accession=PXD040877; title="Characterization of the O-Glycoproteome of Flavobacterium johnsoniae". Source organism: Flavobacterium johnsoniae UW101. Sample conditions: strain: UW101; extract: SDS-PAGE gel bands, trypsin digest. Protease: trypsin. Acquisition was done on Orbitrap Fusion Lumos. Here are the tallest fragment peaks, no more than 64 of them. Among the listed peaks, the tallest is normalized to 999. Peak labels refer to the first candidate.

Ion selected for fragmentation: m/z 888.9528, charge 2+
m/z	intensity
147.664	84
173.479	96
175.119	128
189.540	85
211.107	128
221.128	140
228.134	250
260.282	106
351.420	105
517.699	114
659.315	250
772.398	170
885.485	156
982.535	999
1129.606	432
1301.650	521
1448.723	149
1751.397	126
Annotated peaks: 175.119 y1, 659.315 y5, 772.398 y6, 885.485 y7, 982.535 y8, 1129.606 y9, 1301.650 y11, 1448.723 y12, 228.134 b2, 211.107 b2-NH3
Call: LNTFGDFPLLSFYSR 0.99
PTMs: none
Elemental formula: C85H121N19O23
Monoisotopic mass: 1775.8883 Da
Precursor mass error: +1.6 ppm
Explained intensity: 79%
Bond coverage: 9 of 14
Protein: Endonuclease/exonuclease/phosphatase (Fjoh_0074, A5FNW0)
Measured neutral mass: 1775.891 Da